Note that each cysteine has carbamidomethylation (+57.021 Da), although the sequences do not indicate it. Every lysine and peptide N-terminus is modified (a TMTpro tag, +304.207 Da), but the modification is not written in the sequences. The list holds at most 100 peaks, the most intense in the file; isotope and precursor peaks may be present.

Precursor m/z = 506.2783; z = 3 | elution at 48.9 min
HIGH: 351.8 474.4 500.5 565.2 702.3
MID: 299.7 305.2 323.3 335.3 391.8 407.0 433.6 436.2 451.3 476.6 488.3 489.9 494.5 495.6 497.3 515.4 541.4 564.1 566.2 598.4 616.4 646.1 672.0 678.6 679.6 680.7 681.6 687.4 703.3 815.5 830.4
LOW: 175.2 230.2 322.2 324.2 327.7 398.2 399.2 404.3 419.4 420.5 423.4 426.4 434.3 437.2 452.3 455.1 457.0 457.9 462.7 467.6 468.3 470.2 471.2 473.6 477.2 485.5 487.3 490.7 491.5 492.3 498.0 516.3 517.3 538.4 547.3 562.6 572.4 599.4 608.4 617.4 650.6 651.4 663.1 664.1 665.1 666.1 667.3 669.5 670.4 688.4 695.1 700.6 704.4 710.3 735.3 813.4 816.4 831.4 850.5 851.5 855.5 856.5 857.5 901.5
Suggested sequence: PLTAQHENFR (confidence 0.99)
Molecular formula: C61[13C]7H106N18[15N]2O19 | Monoisotopic mass: 1515.8119 Da | Intensity explained: 46% | Backbone bonds with an ion: 8 of 9 | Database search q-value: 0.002 | Neutral mass: 1515.813 Da | Peptide ends: one end was not made by the enzyme | Residues whose order the peaks leave open: P1-L2
Explained peaks:
175.2: y1+
305.2: y2-NH3+
322.2: y2+
351.8: y5++
436.2: y3+
437.2: y3+ M+1
451.3: y7++
476.6: b6++
487.3: a2+
497.3: b2-H2O+
500.5: p-H2O+++
515.4: b2+
516.3: b2+ M+1
541.4: b7++
565.2: y4+
566.2: y4+ M+1
598.4: b8++ or b3-H2O+
616.4: b3+
617.4: b3+ M+1
672.0: b9++
687.4: b4+
688.4: b4+ M+1
702.3: y5+
703.3: y5+ M+1
815.5: b5+
816.4: b5+ M+1
830.4: y6+
831.4: y6+ M+1
901.5: y7+

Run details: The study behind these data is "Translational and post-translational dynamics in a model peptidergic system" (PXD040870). The sample comes from Rattus norvegicus. Conditions of this sample: strain: Sprague Dawley; material: supraoptic nucleus (neuronal cell bodies); group: treatments mixed within TMT plex: control and 48 h water deprivation; fraction: 12. Peptides were produced with trypsin as the protease. Acquired on Orbitrap Fusion Lumos with CID. Low-resolution MS/MS; allow 0.5 m/z on fragment masses.